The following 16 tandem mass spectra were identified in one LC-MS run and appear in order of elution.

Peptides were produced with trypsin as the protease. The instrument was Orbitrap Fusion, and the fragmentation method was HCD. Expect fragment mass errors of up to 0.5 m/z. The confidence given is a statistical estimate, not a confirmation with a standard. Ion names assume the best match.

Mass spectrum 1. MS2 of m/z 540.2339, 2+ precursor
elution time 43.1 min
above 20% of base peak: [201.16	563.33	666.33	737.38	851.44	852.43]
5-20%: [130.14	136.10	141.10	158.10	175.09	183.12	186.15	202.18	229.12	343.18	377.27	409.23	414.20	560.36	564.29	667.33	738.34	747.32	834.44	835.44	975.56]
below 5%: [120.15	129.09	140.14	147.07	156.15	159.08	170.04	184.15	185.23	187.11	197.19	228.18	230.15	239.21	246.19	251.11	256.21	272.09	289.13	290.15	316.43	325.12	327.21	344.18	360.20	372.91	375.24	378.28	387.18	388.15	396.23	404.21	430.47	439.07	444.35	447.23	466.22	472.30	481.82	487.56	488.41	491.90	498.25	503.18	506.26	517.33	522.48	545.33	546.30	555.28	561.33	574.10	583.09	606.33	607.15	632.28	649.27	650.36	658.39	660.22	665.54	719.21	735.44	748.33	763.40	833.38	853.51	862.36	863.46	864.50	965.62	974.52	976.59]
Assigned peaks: 175.09 = y1 | 246.19 = y2 | 377.27 = y3 | 506.26 = y4 | 563.33 = y5 | 666.33 = y6 | 737.38 = y7 | 851.44 = y8 | 229.12 = b2 | 343.18 = b3 | 414.20 = b4 | 517.33 = b5 | 834.44 = b8 | 158.10 = y1-NH3 | 228.18 = y2-H2O | 545.33 = y5-H2O | 649.27 = y6-NH3 | 833.38 = y8-H2O | 396.23 = b4-H2O | 201.16 = a2 | 378.28 = y3 isotope | 564.29 = y5 isotope | 667.33 = y6 isotope | 738.34 = y7 isotope | 835.44 = b8 isotope | 852.43 = y8 isotope
Putative peptide: DINACGEMAR - 90%

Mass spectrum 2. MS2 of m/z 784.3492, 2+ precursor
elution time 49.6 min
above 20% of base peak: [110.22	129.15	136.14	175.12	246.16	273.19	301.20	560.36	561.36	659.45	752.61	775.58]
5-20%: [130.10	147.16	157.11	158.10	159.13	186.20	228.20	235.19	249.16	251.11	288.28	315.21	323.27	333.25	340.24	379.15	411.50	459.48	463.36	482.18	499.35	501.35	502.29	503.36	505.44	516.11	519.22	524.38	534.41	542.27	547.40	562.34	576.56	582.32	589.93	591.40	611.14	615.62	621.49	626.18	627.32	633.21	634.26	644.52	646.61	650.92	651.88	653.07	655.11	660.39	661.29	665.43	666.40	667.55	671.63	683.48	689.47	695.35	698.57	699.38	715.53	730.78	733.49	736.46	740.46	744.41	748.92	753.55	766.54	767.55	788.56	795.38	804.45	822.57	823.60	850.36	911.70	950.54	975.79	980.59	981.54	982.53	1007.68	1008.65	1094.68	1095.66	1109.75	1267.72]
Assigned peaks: 175.12 = y1 | 246.16 = y2 | 333.25 = y3 | 519.22 = y4 | 666.40 = y5 | 795.38 = y6 | 980.59 = y8 | 1109.75 = y9 | 1267.72 = y11 | 301.20 = b2 | 459.48 = b4 | 157.11 = y1-H2O | 158.10 = y1-NH3 | 228.20 = y2-H2O | 315.21 = y3-H2O | 501.35 = y4-H2O | 340.24 = b3-H2O | 273.19 = a2 | 560.36 = a5 | 775.58 = precursor-H2O++ | 136.14 = Imm-Y | 159.13 = Imm-W | 981.54 = y8 isotope
Putative peptide: HYGTEGQEFWSAR - 99%
Molecular formula: C70H94N20O22; Explained intensity: 35%; Bonds covered: 9 of 12; Stretches of unproven order: H1-Y2, G3-T4, G6-Q7

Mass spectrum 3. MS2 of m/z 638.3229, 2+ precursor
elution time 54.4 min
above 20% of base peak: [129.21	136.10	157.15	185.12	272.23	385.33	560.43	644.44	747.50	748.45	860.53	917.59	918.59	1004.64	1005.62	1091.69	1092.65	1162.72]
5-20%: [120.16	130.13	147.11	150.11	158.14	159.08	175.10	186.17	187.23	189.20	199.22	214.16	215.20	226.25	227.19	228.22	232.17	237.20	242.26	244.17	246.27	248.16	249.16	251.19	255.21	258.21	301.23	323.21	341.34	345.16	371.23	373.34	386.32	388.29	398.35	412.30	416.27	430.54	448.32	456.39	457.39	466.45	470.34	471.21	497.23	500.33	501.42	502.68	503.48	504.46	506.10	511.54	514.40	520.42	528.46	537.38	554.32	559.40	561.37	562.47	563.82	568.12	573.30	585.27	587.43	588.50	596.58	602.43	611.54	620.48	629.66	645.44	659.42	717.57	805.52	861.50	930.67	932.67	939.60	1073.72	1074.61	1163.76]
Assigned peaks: 175.10 = y1 | 385.33 = y3 | 500.33 = y4 | 587.43 = y5 | 644.44 = y6 | 747.50 = y7 | 860.53 = y8 | 917.59 = y9 | 1004.64 = y10 | 1091.69 = y11 | 1162.72 = y12 | 185.12 = b2 | 416.27 = b5 | 341.34 = b4-H2O | 398.35 = b5-H2O | 244.17 = a3 | 388.29 = a5 | 157.15 = a2 or y1-H2O | 255.21 = y2-NH3 or b3-NH3 | 272.23 = y2 or b3 | 629.66 = precursor-H2O++ | 386.32 = y3 isotope | 645.44 = y6 isotope | 748.45 = y7 isotope | 861.50 = y8 isotope | 918.59 = y9 isotope | 1005.62 = y10 isotope | 1092.65 = y11 isotope | 1163.76 = y12 isotope
Putative peptide: IASSGLCGSDLPR - 90%

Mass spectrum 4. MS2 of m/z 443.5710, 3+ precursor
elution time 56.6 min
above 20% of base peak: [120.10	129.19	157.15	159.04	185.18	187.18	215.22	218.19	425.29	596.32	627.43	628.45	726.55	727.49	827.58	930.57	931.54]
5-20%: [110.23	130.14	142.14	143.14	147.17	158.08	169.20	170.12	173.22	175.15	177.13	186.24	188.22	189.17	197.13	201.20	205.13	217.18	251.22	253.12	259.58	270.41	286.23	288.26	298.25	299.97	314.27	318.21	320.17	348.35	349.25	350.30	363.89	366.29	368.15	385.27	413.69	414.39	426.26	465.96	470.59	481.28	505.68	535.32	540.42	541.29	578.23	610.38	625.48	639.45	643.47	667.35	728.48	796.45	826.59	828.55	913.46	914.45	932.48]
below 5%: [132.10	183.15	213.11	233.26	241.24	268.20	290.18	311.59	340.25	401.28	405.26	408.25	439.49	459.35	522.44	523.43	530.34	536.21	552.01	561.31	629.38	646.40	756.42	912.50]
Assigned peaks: 175.15 = y1 | 288.26 = y2 | 425.29 = y3 | 540.42 = y4 | 627.43 = y5 | 726.55 = y6 | 363.89 = y6++ | 827.58 = y7 | 414.39 = y7++ | 930.57 = y8 | 465.96 = y8++ | 185.18 = b2 | 286.23 = b3 | 157.15 = a2 or y1-H2O | 110.23 = Imm-H | 426.26 = y3 isotope | 541.29 = y4 isotope | 628.45 = y5 isotope | 828.55 = y7 isotope | 931.54 = y8 isotope
Putative peptide: ALTICTVSDHIR - 90%

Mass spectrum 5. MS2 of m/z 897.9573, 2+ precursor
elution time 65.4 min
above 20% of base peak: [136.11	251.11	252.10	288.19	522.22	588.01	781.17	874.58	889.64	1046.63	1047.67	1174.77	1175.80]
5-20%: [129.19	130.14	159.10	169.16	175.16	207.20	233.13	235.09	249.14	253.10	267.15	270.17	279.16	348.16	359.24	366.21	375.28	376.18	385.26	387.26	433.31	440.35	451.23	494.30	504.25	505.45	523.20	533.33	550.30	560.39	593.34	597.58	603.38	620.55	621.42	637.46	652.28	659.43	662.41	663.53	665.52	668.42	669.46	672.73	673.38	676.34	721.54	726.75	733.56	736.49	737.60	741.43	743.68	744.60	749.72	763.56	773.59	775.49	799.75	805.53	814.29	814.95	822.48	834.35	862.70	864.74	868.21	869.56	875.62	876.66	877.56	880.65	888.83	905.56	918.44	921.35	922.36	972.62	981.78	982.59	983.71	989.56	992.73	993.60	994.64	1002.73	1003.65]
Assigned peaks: 175.16 = y1 | 288.19 = y2 | 533.33 = y4 | 662.41 = y5 | 775.49 = y6 | 874.58 = y7 | 989.56 = y8 | 1046.63 = y9 | 1174.77 = y10 | 588.01 = y10++ | 637.46 = y11++ | 737.60 = y13++ | 781.17 = y14++ | 862.70 = y15++ | 235.09 = b2 | 451.23 = b4 | 522.22 = b5 | 621.42 = b6 | 270.17 = y2-H2O | 385.26 = y3-NH3 | 972.62 = y8-NH3 | 433.31 = b4-H2O | 504.25 = b5-H2O | 603.38 = b6-H2O | 207.20 = a2 | 494.30 = a5 | 593.34 = a6 | 721.54 = a7 | 136.11 = Imm-Y | 523.20 = b5 isotope | 875.62 = y7 isotope | 1047.67 = y9 isotope | 1175.80 = y10 isotope
Putative peptide: AYSEAVKGDVLEMNIR - 99%
Molecular formula: C77H127N21O26S; Explained intensity: 45%; Bonds covered: 14 of 15; Stretches of unproven order: M13-N14

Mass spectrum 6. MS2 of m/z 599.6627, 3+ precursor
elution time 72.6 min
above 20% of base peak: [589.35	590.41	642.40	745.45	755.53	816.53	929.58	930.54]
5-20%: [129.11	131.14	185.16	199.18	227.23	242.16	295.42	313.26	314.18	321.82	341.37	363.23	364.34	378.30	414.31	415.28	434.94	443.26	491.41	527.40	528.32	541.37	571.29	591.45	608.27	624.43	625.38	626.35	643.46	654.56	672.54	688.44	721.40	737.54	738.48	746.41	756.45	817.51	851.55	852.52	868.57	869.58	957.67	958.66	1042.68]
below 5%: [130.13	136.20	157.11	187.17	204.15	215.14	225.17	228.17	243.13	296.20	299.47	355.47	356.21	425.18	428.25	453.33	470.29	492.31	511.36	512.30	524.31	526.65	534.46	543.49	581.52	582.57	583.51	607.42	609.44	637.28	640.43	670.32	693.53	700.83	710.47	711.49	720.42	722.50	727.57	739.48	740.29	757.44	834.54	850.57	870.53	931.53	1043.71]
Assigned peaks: 363.23 = y3 | 589.35 = y5 | 688.44 = y6 | 745.45 = y7 | 816.53 = y8 | 929.58 = y9 | 1042.68 = y10 | 215.14 = b2 | 642.40 = b6 | 321.82 = b6++ | 755.53 = b7 | 378.30 = b7++ | 868.57 = b8 | 434.94 = b8++ | 571.29 = y5-H2O | 511.36 = b5-NH3 | 624.43 = b6-H2O | 625.38 = b6-NH3 | 737.54 = b7-H2O | 738.48 = b7-NH3 | 850.57 = b8-H2O | 851.55 = b8-NH3 | 187.17 = a2 | 590.41 = y5 isotope | 626.35 = b6-NH3 isotope | 643.46 = b6 isotope | 739.48 = b7-NH3 isotope | 746.41 = y7 isotope | 817.51 = y8 isotope | 852.52 = b8-NH3 isotope | 869.58 = b8 isotope | 930.54 = y9 isotope | 1043.71 = y10 isotope
Putative peptide: ITANQNLIIAGVPESEK - 99%
Molecular formula: C78H133N21O27; Explained intensity: 63%; Bonds covered: 9 of 16; Stretches of unproven order: I1-T2, A3-N6, P13-E14, S15-K17

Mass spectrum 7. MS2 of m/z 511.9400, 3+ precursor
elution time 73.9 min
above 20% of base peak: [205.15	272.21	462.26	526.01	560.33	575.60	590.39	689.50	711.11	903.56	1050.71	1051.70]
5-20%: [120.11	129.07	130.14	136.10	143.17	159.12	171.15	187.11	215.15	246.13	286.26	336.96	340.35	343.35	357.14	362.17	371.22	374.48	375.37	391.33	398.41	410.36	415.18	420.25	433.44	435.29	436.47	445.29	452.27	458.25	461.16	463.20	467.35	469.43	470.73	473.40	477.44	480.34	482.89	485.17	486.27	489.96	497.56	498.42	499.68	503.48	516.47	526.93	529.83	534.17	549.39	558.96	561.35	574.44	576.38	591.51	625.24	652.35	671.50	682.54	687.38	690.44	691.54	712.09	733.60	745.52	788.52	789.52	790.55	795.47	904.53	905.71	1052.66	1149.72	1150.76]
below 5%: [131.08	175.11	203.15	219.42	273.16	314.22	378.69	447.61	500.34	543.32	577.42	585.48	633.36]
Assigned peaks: 175.11 = y1 | 462.26 = y4 | 590.39 = y5 | 689.50 = y6 | 788.52 = y7 | 903.56 = y8 | 452.27 = y8++ | 1050.71 = y9 | 526.01 = y9++ | 1149.72 = y10 | 575.60 = y10++ | 625.24 = y11++ | 682.54 = y12++ | 711.11 = y13++ | 171.15 = b2 | 286.26 = b3 | 585.48 = b11++ | 445.29 = y4-NH3 | 143.17 = a2 | 120.11 = Imm-F | 463.20 = y4 isotope | 591.51 = y5 isotope | 904.53 = y8 isotope | 1051.70 = y9 isotope
Putative peptide: IGDVVFDVVKPCSR - 90%

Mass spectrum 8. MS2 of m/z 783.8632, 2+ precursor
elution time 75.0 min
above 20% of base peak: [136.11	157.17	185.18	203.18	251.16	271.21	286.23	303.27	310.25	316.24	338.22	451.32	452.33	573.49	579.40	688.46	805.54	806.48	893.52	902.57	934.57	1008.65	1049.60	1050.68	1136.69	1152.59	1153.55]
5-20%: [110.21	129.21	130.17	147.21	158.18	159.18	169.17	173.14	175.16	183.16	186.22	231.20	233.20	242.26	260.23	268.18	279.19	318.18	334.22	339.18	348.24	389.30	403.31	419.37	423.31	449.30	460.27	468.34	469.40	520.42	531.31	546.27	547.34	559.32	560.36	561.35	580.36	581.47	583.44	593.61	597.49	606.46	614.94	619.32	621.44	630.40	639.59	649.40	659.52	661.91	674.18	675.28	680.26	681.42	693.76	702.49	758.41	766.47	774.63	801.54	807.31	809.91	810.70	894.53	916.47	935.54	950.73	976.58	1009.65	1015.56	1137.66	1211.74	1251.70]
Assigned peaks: 147.21 = y1 | 260.23 = y2 | 389.30 = y3 | 520.42 = y4 | 621.44 = y5 | 805.54 = y7 | 403.31 = y7++ | 934.57 = y8 | 1049.60 = y9 | 1152.59 = y10 | 1251.70 = y11 | 185.18 = b2 | 316.24 = b3 | 129.21 = y1-H2O | 242.26 = y2-H2O | 157.17 = a2 | 806.48 = y7 isotope | 935.54 = y8 isotope | 1050.68 = y9 isotope | 1153.55 = y10 isotope
Putative peptide: AIMVCDEPSTMELK - 90%

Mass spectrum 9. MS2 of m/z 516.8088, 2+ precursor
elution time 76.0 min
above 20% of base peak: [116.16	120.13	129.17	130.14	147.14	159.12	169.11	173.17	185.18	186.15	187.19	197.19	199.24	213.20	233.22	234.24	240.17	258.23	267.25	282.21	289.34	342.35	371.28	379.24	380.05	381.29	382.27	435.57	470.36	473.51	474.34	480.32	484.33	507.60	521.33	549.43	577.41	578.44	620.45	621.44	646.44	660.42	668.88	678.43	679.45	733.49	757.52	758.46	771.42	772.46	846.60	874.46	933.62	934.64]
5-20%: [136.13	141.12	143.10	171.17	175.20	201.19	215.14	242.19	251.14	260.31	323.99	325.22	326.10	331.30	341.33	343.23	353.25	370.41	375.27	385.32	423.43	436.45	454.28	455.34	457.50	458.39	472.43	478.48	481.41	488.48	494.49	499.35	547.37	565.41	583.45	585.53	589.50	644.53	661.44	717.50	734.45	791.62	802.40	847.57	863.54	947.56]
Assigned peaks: 147.14 = y1 | 260.31 = y2 | 331.30 = y3 | 521.33 = y5 | 620.45 = y6 | 733.49 = y7 | 846.60 = y8 | 933.62 = y9 | 187.19 = b2 | 129.17 = y1-H2O | 282.21 = b3-H2O | 159.12 = a2 | 385.32 = a4 | 507.60 = precursor-H2O++ | 621.44 = y6 isotope | 734.45 = y7 isotope | 847.57 = y8 isotope | 934.64 = y9 isotope
Putative peptide: VSLIVCSALK - 90%

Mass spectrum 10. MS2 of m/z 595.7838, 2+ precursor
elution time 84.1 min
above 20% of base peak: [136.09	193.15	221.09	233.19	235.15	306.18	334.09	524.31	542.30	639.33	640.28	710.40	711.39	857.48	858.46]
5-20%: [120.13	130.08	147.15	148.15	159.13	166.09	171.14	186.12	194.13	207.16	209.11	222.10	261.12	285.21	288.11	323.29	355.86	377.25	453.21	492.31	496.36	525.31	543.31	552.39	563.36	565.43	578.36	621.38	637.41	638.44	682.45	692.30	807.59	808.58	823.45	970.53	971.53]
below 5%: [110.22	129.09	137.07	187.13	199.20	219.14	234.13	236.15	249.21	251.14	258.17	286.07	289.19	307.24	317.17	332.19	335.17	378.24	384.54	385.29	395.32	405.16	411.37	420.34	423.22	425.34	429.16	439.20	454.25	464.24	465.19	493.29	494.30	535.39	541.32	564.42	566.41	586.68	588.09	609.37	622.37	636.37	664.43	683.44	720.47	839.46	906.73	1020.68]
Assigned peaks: 148.15 = y1 | 334.09 = y2 | 405.16 = y3 | 542.30 = y4 | 639.33 = y5 | 710.40 = y6 | 857.48 = y7 | 970.53 = y8 | 221.09 = b2 | 552.39 = b5 | 130.08 = y1-H2O | 193.15 = a2 | 306.18 = a3 | 453.21 = a4 | 524.31 = y4-H2O or a5 | 120.13 = Imm-F | 136.09 = Imm-Y | 159.13 = Imm-W | 543.31 = y4 isotope | 640.28 = y5 isotope | 711.39 = y6 isotope | 858.46 = y7 isotope
Putative peptide: GYLFAPHAWE - 99%
Molecular formula: C59H75N13O14; Explained intensity: 57%; Bonds covered: 8 of 9; Stretches of unproven order: G1-Y2

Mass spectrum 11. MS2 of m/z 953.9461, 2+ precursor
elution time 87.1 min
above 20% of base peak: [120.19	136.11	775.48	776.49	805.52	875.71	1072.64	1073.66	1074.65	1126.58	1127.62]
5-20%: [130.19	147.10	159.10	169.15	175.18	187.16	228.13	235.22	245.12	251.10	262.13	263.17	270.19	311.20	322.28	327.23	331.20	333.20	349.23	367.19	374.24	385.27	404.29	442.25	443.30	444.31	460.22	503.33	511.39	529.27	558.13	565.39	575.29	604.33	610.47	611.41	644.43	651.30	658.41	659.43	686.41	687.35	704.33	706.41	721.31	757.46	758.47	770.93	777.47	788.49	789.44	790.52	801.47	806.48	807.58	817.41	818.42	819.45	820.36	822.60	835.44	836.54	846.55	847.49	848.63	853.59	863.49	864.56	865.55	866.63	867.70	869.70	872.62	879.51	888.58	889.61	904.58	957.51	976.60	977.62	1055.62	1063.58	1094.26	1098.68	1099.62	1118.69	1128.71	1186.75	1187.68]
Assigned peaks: 175.18 = y1 | 322.28 = y2 | 565.39 = y4 | 775.48 = y6 | 888.58 = y7 | 1072.64 = y9 | 1186.75 = y10 | 245.12 = b2 | 721.31 = b6 | 835.44 = b7 | 757.46 = y6-H2O | 1055.62 = y9-NH3 | 374.24 = b3-H2O | 575.29 = b5-H2O | 704.33 = b6-NH3 | 817.41 = b7-H2O | 758.47 = y6-NH3 or y13++ | 120.19 = Imm-F | 776.49 = y6 isotope | 1073.66 = y9 isotope | 1187.68 = y10 isotope
Putative peptide: EDFNSQNPSLPLNEFR - 99%
Molecular formula: C83H123N23O29; Explained intensity: 35%; Bonds covered: 8 of 15; Stretches of unproven order: E1-D2, F3-Q6, P8-S9, P11-L12, N13-E14

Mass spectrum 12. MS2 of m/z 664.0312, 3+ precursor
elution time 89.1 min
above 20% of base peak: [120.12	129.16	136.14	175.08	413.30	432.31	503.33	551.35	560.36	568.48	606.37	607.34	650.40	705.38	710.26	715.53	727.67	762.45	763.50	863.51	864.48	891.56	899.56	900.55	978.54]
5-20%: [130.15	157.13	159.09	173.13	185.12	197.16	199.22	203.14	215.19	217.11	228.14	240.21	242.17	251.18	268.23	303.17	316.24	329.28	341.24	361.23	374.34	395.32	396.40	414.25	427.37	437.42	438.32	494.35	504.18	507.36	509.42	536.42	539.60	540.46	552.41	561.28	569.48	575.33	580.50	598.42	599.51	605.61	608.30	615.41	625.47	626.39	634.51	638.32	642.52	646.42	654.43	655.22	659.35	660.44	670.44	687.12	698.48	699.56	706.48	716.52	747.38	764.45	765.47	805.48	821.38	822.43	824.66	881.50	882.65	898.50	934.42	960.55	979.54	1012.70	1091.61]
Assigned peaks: 175.08 = y1 | 361.23 = y3 | 432.31 = y4 | 503.33 = y5 | 606.37 = y6 | 705.38 = y7 | 762.45 = y8 | 863.51 = y9 | 978.54 = y10 | 1091.61 = y11 | 638.32 = y13++ | 341.24 = b3 | 568.48 = b5 | 715.53 = b6 | 899.56 = b8 | 1012.70 = b9 | 157.13 = y1-H2O | 698.48 = b6-NH3 | 427.37 = a4 | 228.14 = b2 or b4++ | 120.12 = Imm-F | 504.18 = y5 isotope | 569.48 = b5 isotope | 607.34 = y6 isotope | 706.48 = y7 isotope | 716.52 = b6 isotope | 864.48 = y9 isotope | 979.54 = y10 isotope
Putative peptide: KVLNIFPSIDTGVCAASVR - 90%

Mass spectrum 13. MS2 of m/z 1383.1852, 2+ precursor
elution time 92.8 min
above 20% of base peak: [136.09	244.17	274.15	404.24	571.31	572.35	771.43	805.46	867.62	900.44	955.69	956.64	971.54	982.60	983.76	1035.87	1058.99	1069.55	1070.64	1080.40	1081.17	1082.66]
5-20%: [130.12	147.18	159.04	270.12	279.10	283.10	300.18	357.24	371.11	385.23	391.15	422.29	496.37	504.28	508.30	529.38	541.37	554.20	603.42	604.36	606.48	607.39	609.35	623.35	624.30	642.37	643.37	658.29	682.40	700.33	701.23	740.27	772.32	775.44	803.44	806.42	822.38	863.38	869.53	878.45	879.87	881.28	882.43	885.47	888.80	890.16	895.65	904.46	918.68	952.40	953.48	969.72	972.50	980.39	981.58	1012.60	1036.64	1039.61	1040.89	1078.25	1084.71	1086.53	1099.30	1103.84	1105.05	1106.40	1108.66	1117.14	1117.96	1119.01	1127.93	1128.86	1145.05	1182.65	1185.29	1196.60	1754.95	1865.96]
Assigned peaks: 700.33 = y6 | 885.47 = y8 | 982.60 = y9 | 1069.55 = y10 | 1182.65 = y11 | 869.53 = y16++ | 1865.96 = y18 | 642.37 = b6 | 900.44 = b8 | 971.54 = b9 | 682.40 = y6-H2O | 882.43 = b8-H2O | 571.31 = y5 or b5 | 771.43 = y7 or b7 | 972.50 = b9 isotope | 983.76 = y9 isotope | 1070.64 = y10 isotope
Putative peptide: EALEKAEEAGVDLVEISPNAEPPVCR - 90%

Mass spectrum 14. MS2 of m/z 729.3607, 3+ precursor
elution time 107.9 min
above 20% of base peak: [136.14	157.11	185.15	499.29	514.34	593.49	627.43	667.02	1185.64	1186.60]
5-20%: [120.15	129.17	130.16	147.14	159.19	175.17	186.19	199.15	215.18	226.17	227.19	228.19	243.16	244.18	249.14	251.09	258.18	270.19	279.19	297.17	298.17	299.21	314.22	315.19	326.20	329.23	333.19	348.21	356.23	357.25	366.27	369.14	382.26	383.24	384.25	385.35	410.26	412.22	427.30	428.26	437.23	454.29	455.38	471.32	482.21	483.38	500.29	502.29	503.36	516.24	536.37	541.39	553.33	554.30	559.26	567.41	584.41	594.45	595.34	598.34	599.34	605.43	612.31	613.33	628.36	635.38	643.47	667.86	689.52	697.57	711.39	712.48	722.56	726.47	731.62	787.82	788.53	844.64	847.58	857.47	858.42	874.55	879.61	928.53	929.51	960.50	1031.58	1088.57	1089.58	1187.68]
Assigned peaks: 175.17 = y1 | 427.30 = y3 | 514.34 = y4 | 627.43 = y5 | 726.47 = y6 | 857.47 = y7 | 928.53 = y8 | 1031.58 = y9 | 1088.57 = y10 | 1185.64 = y11 | 593.49 = y11++ | 667.02 = y12++ | 731.62 = y13++ | 844.64 = y15++ | 185.15 = b2 | 314.22 = b3 | 428.26 = b4 | 499.29 = b5 | 612.31 = b6 | 595.34 = b6-NH3 | 471.32 = a5 | 157.11 = a2 or y1-H2O | 410.26 = b4-H2O or y3-NH3 | 584.41 = a6 or y11-H2O++ | 120.15 = Imm-F | 500.29 = b5 isotope | 628.36 = y5 isotope | 858.42 = y7 isotope | 929.51 = y8 isotope | 1089.58 = y10 isotope | 1186.60 = y11 isotope
Putative peptide: ALENALLEFPGCAMVISHDR - 90%

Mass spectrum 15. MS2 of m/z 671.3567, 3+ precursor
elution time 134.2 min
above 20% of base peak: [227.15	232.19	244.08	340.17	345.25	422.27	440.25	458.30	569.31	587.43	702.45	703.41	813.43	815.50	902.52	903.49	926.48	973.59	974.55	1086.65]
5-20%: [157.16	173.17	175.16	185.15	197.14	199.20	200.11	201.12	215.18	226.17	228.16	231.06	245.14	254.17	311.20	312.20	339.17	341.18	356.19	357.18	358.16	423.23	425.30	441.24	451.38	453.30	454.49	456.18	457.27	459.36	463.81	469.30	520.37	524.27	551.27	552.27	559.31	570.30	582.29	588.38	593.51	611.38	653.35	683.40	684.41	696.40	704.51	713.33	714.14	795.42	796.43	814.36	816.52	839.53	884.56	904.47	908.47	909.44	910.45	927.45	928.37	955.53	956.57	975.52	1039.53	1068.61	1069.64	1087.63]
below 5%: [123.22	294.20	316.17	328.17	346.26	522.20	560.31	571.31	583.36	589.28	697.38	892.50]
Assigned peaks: 175.16 = y1 | 232.19 = y2 | 345.25 = y3 | 173.17 = y3++ | 587.43 = y5 | 702.45 = y6 | 815.50 = y7 | 902.52 = y8 | 973.59 = y9 | 1086.65 = y10 | 244.08 = b2 | 357.18 = b3 | 813.43 = b7 | 926.48 = b8 | 1039.53 = b9 | 520.37 = b9++ | 157.16 = y1-H2O | 215.18 = y2-NH3 | 884.56 = y8-H2O | 955.53 = y9-H2O | 1068.61 = y10-H2O | 226.17 = b2-H2O | 227.15 = b2-NH3 | 339.17 = b3-H2O | 340.17 = b3-NH3 | 795.42 = b7-H2O | 796.43 = b7-NH3 | 908.47 = b8-H2O | 909.44 = b8-NH3 | 559.31 = a5 | 440.25 = b4-H2O or y4-H2O | 458.30 = b4 or y4 | 569.31 = b5-H2O or y5-H2O | 588.38 = y5 isotope | 703.41 = y6 isotope | 814.36 = b7 isotope | 816.52 = y7 isotope | 903.49 = y8 isotope | 910.45 = b8-NH3 isotope | 927.45 = b8 isotope | 974.55 = y9 isotope | 1087.63 = y10 isotope
Putative peptide: ENITEPEILASLDELIGR - 99%
Molecular formula: C87H146N22O32; Explained intensity: 70%; Bonds covered: 12 of 17; Stretches of unproven order: E1-N2, T4-E7, E14-L15

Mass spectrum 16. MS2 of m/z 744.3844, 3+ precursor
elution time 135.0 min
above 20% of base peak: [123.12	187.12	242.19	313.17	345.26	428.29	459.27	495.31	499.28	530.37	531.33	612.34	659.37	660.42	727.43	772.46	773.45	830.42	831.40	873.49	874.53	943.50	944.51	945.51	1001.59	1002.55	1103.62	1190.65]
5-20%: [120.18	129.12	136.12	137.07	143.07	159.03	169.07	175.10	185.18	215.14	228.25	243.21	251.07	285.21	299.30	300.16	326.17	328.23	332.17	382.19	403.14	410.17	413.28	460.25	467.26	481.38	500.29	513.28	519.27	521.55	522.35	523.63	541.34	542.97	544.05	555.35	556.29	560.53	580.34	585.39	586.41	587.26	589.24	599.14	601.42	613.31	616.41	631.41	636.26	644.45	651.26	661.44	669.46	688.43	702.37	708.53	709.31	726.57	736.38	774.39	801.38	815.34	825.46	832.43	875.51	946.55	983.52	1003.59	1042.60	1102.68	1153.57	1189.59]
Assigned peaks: 175.10 = y1 | 345.26 = y3 | 459.27 = y4 | 530.37 = y5 | 659.37 = y6 | 772.46 = y7 | 873.49 = y8 | 944.51 = y9 | 1001.59 = y10 | 1102.68 = y11 | 1189.59 = y12 | 129.12 = b2 | 242.19 = b3 | 313.17 = b4 | 428.29 = b5 | 499.28 = b6 | 612.34 = b7 | 830.42 = b9 | 943.50 = b10 | 1042.60 = b11 | 644.45 = b14++ | 328.23 = y3-NH3 | 983.52 = y10-H2O | 285.21 = a4 | 500.29 = b6 isotope | 874.53 = y8 isotope | 945.51 = y9 isotope | 1002.55 = y10 isotope
Putative peptide: AGLADAICDLVSTGATLEANGLR - 90%